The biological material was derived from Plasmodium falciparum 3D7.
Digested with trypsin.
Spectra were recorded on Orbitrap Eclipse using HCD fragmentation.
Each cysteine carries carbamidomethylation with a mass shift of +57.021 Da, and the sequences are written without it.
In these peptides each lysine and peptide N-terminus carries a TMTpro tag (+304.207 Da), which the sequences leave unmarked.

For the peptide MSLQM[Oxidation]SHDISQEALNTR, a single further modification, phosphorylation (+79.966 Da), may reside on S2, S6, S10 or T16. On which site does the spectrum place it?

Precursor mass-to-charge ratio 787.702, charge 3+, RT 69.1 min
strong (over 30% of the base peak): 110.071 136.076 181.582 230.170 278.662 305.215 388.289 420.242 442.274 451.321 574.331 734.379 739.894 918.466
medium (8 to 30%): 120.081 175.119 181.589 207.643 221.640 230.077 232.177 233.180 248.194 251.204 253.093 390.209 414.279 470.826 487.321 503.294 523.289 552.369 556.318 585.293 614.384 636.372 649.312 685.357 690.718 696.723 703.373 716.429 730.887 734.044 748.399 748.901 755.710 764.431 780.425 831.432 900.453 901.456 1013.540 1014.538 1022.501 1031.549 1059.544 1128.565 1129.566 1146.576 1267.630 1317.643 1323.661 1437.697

When tested against b2 at 523.289, b3 at 636.372 and b4 at 764.431, the placement at S6 holds and the placement at S2 does not. The ions y8 at 918.466, y9 at 1031.549 and y10 at 1146.576 fit S6 and not S10. Putting the modification on S6 matches y5 at 574.331, y8 at 918.466 and y9 at 1031.549; putting it on T16 does not. Position of the modification: S6. Written out: MSLQM[Oxidation]S[Phospho]HDISQEALNTR.

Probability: 99%
Explained peaks: 110.071 (imm H); 305.215 (tag ion); 918.466 (y8); 278.662 (y5-H2O^2); 574.331 (y5); 1031.549 (y9); 1146.576 (y10); 175.119 (y1); 1129.566 (y10-H2O 13C); 1128.565 (y10-H2O); 556.318 (y5-H2O); 390.209 (y3); 523.289 (b2); 1013.540 (y9-H2O); 764.431 (b4); 703.373 (y6); 831.432 (y7); 636.372 (b3); 503.294 (y4); 685.357 (y6-H2O); 900.453 (y8-H2O)